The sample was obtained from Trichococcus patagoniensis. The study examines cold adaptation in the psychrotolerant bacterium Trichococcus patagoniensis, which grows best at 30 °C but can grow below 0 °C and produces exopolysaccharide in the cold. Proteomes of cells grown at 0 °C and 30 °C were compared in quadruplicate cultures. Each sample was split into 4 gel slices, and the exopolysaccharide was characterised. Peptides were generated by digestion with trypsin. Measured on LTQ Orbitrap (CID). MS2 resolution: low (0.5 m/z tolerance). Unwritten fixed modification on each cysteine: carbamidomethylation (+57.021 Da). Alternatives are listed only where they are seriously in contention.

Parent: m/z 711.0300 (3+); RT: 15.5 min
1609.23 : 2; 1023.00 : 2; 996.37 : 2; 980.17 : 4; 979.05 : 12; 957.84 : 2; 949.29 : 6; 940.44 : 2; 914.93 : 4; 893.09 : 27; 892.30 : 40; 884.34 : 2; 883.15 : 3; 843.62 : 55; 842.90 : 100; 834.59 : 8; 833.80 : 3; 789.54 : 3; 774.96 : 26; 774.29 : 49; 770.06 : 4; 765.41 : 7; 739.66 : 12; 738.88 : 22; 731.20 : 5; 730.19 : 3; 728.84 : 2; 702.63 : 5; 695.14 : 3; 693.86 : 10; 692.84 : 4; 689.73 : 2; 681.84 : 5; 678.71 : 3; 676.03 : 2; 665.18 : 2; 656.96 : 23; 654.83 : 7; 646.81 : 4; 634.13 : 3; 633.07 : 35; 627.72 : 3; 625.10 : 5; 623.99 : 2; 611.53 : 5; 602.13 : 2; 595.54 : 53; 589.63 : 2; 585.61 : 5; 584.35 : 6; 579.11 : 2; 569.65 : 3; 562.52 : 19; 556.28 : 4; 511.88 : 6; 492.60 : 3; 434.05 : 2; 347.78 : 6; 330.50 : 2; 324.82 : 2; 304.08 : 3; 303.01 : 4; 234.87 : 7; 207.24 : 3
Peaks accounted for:
mz,ion
234.87,b(2)
562.52,y(14)^3+
595.54,y(15)^3+
633.07,y(16)^3+
654.83,b(12)^2+
656.96,y(17)^3+
681.84,y(11)^2+
738.88,y(12)^2+
774.29,y(13)^2+
833.80,y(14)-18^2+
834.59,y(14)-17^2+
842.90,y(14)^2+
892.30,y(15)^2+
979.05,b(17)^2+
Top hit: YAIVHANNPEKAEAYRER
Assignment confidence: confident
Modifications: none | Backbone bonds with an ion: 9 of 17 | Protein: DhaL domain-containing protein (C8U37_1079, A0A2T5ILD7) | Position in protein: 542-559 | Taxon: Trichococcus patagoniensis